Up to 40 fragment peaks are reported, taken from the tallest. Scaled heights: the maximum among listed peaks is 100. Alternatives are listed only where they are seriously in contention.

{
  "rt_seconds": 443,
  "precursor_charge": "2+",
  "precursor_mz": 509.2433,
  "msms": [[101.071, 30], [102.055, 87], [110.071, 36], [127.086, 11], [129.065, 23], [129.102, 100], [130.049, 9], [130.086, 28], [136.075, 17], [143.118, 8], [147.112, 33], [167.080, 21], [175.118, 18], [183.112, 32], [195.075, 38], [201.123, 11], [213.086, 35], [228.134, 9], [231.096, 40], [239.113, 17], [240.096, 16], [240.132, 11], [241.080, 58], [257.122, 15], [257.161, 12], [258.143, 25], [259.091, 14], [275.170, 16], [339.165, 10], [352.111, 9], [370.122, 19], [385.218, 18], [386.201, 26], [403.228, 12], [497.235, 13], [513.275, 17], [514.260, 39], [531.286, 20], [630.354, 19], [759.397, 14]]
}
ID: EEEVQQQK
Confidence: 0.99
Could also be: none
PTMs: none | Calculated mass: 1016.4775 Da | Matched intensity: 66% | Cleavages seen: 6 of 7 | Protein: FAS-associated factor 2 (FAF2, Q96CS3) | Precursor neutral mass: 1016.472 Da
What each peak is:
129.102 y1-H2O+
102.055 a1+
241.080 b2-H2O+
231.096 a2+
514.260 y4-NH3+
147.112 y1+
101.071 Q immonium
130.086 y1-NH3+
386.201 y3-NH3+
258.143 y2-NH3+
531.286 y4+
370.122 b3-H2O+
630.354 y5+
385.218 y3-H2O+
513.275 y4-H2O+
275.170 y2+
257.122 int(QQ)
759.397 y6+
259.091 b2+
257.161 y2-H2O+
403.228 y3+
228.134 int(VQ)

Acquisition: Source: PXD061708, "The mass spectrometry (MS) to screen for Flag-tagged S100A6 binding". Biological source: Homo sapiens. The study looks for proteins that bind S100A6, to find regulatory factors linked to S100A6 in Hutchinson-Gilford progeria syndrome (HGPS) senescence. Flag-tagged S100A6 was expressed in HEK-293T cells and immunoprecipitated with anti-Flag. The pull-down was compared with a Flag-only control by LC-MS/MS. Conditions of this sample: strain: HEK-293T; material: cell lysate; treatment: anti-Flag pull-down of Flag-S100A6; genotype: overexpression of Flag-S100A6; extract: anti-Flag immunoprecipitate, SDS-PAGE gel band. Digestion of the proteins employed trypsin. The instrument was Q Exactive, and the fragmentation method was HCD.